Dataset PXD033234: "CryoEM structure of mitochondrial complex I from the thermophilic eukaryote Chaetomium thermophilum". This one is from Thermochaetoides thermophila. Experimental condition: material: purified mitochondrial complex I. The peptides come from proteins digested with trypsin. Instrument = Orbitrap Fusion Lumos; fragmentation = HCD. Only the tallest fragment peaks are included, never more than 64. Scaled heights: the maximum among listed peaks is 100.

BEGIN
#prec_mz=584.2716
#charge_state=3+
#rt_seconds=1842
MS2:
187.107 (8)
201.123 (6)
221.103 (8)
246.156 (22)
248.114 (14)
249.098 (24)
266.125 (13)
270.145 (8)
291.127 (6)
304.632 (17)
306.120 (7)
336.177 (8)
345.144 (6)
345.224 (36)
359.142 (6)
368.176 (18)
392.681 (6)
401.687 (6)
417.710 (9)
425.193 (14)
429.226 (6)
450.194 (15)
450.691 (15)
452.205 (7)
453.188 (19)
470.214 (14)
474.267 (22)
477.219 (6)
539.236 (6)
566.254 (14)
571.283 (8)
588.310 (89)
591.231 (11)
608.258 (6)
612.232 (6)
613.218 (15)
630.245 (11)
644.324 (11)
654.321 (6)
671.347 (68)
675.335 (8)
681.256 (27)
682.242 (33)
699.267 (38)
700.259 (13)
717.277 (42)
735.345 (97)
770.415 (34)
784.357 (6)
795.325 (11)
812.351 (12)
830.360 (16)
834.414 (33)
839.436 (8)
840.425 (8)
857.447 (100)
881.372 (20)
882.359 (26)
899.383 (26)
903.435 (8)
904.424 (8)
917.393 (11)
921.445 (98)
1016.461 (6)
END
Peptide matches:
  QHGFC(+57.02)SISVM(+15.99)NEVAR | 99%
Mods: carbamidomethylation on C5 and oxidation on M10 | Formula: C72H115N23O24S2 | Calculated mass: 1749.7927 Da | Precursor mass error: +0.2 ppm | Bonds covered: 11 of 14 | Source protein: Uncharacterized protein (CTHT_0052320, G0SDM6) | Residues whose order the peaks leave open: Q1-H2, G3-F4, A14-R15
Assignments:
ion	m/z
int. SV	187.107
int. SI	201.123
y_2	246.156
b_2-H2O	248.114
b_2-NH3	249.098
b_2	266.125
b_3-NH3	306.120
y_6-CH4SO++	336.177
y_3	345.224
b_6++	359.142
y_6++	368.176
y_7++	417.710
b_8-H2O++	450.194
b_8-NH3++	450.691
b_4-H2O	452.205
b_4-NH3	453.188
b_4	470.214
y_4	474.267
y_5-NH3	571.283
y_5	588.310
b_5-H2O	612.232
b_5-NH3	613.218
b_5	630.245
y_6-CH4SO	671.347
b_6-H2O	699.267
b_6	717.277
y_6	735.345
y_7-CH4SO	770.415
b_7-H2O	812.351
b_7	830.360
y_7	834.414
y_8-CH4SO	857.447
b_8-H2O	899.383
y_8-H2O	903.435
y_8-NH3	904.424
b_8	917.393
y_8	921.445
b_9	1016.461